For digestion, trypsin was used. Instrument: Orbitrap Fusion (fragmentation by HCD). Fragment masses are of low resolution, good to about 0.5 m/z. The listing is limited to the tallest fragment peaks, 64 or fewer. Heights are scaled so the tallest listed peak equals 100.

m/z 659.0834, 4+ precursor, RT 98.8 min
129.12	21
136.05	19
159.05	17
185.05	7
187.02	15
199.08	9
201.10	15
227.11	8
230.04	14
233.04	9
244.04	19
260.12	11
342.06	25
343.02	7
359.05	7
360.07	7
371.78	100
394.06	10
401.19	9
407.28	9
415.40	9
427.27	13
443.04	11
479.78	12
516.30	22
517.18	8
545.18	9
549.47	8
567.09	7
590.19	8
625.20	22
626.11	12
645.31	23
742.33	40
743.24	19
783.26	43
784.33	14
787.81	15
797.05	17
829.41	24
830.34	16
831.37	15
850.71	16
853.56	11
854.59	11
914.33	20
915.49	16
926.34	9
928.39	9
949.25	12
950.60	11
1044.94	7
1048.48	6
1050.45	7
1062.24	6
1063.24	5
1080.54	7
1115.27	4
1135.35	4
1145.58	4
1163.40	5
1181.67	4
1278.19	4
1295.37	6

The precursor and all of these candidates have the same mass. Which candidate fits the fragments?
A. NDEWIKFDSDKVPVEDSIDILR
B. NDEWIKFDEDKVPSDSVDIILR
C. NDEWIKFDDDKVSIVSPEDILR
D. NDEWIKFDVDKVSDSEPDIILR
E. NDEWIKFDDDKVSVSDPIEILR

Option C.

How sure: 0.99
Matched peaks: 401.19 -> y3, 201.10 -> y3++, 516.30 -> y4, 645.31 -> y5, 742.33 -> y6, 371.78 -> y6++, 829.41 -> y7, 415.40 -> y7++, 928.39 -> y8, 1044.94 -> y18++, 230.04 -> b2, 359.05 -> b3, 545.18 -> b4, 1048.48 -> b8, 1163.40 -> b9, 797.05 -> b13++, 853.56 -> b14++, 342.06 -> b3-NH3, 1145.58 -> b9-H2O, 787.81 -> b13-H2O++, 1050.45 -> b18-H2O++, 159.05 -> Imm-W, 743.24 -> y6 13C, 830.34 -> y7 13C